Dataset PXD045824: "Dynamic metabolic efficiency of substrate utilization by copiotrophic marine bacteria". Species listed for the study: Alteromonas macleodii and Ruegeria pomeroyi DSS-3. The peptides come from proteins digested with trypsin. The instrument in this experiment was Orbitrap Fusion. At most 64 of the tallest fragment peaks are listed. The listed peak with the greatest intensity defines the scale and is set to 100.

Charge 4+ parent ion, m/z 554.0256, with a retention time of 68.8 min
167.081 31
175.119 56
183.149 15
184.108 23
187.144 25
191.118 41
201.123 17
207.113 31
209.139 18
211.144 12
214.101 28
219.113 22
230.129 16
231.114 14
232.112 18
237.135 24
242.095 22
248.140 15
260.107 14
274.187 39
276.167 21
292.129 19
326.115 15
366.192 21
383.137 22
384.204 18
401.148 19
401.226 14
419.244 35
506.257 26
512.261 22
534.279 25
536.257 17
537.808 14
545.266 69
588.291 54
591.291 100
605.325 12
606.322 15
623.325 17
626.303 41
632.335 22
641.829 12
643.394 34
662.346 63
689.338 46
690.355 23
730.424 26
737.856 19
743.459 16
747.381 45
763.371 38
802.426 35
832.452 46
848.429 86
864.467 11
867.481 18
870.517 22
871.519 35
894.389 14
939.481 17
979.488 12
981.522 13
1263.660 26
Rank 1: HVFQNLGDGTYNHSGVQAIR - 99%
Mods: none; Calculated mass: 2212.0774 Da; Share of listed intensity explained: 19%; Order taken from the database: H1-V2, G7-G9, T10-Y11, G15-I19
Fragment matches:
175.119: y1
209.139: a2
237.135: b2
366.192: b3-H2O
384.204: b3
512.261: b4
623.325: y11++
626.303: b5
643.394: y6
730.424: y7
737.856: y14++
867.481: y8
981.522: y9